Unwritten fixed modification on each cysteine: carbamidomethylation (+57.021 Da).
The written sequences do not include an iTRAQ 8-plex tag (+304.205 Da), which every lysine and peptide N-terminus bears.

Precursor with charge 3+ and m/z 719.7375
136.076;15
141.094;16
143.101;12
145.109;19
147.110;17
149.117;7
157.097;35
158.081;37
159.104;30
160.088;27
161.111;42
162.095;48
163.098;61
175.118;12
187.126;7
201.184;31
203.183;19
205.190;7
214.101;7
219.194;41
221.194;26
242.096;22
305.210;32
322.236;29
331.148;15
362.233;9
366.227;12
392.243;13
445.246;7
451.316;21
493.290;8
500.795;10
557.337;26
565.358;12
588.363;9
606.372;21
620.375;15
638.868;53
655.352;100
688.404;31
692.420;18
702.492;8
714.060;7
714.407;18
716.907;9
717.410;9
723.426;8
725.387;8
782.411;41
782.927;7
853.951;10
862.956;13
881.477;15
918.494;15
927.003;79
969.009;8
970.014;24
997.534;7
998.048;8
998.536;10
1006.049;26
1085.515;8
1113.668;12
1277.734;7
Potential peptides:
1) GVNRPTAIYVGCNK (99%)
Mods: only the fixed ones | Elemental formula: C80[13C]14H157N27[15N]2O26S | Theoretical neutral mass: 2156.1986 Da | Intensity explained: 27% | Bonds covered: 9 of 13 | Species: Phaeodactylum tricornutum | Observed mass: 2156.191 Da
Ion assignments: 136.076 = imm Y | 305.210 = whole tag | 362.233 = b(1) | 366.227 = b(4)(2+) | 451.316 = y(1) | 500.795 = b(7)(2+) | 557.337 = b(8)(2+) | 565.358 = y(2) | 638.868 = b(9)(2+) | 688.404 = b(10)(2+) | 714.060 = precursor-17(3+) | 714.407 = b(4)-17 | 716.907 = b(11)(2+) | 717.410 = b(11)(2+) isotope | 725.387 = y(3) | 782.411 = y(4) | 782.927 = y(11)-18(2+) | 853.951 = b(13)(2+) | 881.477 = y(5) | 1113.668 = b(8)

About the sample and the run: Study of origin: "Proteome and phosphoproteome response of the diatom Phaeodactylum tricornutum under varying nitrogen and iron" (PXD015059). The sample is from Phaeodactylum tricornutum. Experimental condition: material: cells. Peptides were produced with trypsin as the protease. Run on LTQ Orbitrap Velos.